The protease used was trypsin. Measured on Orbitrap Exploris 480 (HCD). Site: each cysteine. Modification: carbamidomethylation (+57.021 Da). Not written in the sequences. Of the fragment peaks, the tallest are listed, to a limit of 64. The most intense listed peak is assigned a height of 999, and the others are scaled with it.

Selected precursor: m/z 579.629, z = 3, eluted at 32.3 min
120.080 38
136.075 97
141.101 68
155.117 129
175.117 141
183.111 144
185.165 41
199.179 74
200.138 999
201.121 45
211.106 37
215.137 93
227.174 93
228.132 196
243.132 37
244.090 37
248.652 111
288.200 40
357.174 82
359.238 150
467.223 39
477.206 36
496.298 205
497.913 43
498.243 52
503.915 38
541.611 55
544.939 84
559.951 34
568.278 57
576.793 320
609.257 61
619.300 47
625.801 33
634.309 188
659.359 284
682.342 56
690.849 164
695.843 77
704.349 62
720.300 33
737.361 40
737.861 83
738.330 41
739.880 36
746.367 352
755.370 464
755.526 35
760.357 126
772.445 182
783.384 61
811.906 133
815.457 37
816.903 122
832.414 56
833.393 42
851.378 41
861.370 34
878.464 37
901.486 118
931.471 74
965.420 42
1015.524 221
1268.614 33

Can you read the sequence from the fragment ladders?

The uncharged mass of the precursor at m/z 579.629 (3+) is 1735.865 Da.

y series from the C-terminal end, starting value H2O + H+ (19.018):
y1 175.117: +156.099 = R
y2 288.200: +113.083 = L/I
y3 359.238: +71.038 = A
y4 496.298: +137.060 = H
y5 659.359: +163.061 = Y
y6 772.445: +113.086 = L/I
y7 901.486: +129.041 = E
y8 1015.524: +114.038 = N
Spacing between the final y ion and MH+: 721.35 = residues left unassigned

Take a proton (1.007) as the start and read the b series from the N-terminus:
b2 228.132: +227.125 = a gap that could be A + R, or L/I + N, or Q + V
b3 357.174: +129.042 = E
b ion 965.420: +608.246 = residues left unassigned

Joining the ladders at b 357.174 and y 1015.524: 365.18 = residues left unassigned

That gives (227.125 Da)E(365.18 Da)NELYHALR; these steps do not settle the rest. Mass does not tell L from I, so L stands for either.

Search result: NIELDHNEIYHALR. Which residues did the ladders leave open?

The gap of 227.125 is NI, calculated 227.127.
The gap of 365.18 is LDH, calculated 365.170.
Whole peptide: calculated 1735.864 Da, measured 1735.865.

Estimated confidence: almost certain, 99%
Assignments: Imm-Y 136.075 | y_1 175.117 | a_2 200.138 | b_2-NH3 211.106 | IE-CO internal 215.137 | b_2 228.132 | IE internal 243.132 | NE internal 244.090 | y_4++ 248.652 | y_2 288.200 | b_3 357.174 | y_3 359.238 | y_4 496.298 | y_12+++ 503.915 | y_13+++ 541.611 | y_9-NH3++ 568.278 | y_9++ 576.793 | y_10-NH3++ 625.801 | y_10++ 634.309 | y_5 659.359 | y_11-NH3++ 682.342 | y_11++ 690.849 | y_12-H2O++ 746.367 | y_12++ 755.370 | y_6 772.445 | y_13++ 811.906 | y_7 901.486 | b_8 965.420 | y_8 1015.524